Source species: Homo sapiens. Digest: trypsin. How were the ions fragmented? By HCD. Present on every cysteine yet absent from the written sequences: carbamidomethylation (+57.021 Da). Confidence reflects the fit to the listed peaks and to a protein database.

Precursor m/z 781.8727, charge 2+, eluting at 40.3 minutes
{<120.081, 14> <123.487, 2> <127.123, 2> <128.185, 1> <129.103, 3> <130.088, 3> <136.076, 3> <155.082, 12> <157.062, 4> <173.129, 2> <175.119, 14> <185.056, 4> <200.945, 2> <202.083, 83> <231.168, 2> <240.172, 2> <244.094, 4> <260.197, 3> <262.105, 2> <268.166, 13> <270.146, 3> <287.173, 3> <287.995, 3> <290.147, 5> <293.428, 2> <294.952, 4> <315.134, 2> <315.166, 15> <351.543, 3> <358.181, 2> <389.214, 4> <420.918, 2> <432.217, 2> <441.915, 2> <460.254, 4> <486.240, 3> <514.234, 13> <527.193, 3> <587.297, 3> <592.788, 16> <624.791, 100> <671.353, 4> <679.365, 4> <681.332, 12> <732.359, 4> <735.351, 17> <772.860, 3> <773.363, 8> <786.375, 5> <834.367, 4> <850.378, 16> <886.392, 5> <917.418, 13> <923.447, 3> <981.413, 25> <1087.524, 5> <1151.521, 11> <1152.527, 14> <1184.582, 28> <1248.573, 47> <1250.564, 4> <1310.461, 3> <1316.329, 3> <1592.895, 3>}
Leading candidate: SNLPGLMDM(ox)QAVDR
Reliability: 99%
Mods: oxidation on M9
Formula: C63H107N19O23S2
Matched intensity: 81%
Bond coverage: 10 of 13
Neutral mass: 1561.731 Da
Order not shown by the fragments: S1-N2, G5-L6, M9-Q10
Matched peaks:
155.082	int(PG)
175.119	y1
185.056	b2-17
202.083	b2
268.166	int(LPG)
287.173	a3
290.147	y2
315.166	b3
389.214	y3
460.254	y4
514.234	int(PGLMD)
592.788	y11-64^2
624.791	y11^2
671.353	y6-64
681.332	y12^2
735.351	y6
772.860	parent-18^2
773.363	parent-17^2
786.375	y7-64
850.378	y7
917.418	y8-64
981.413	y8
1087.524	y10-64
1151.521	y10
1152.527	y10+i
1184.582	y11-64
1248.573	y11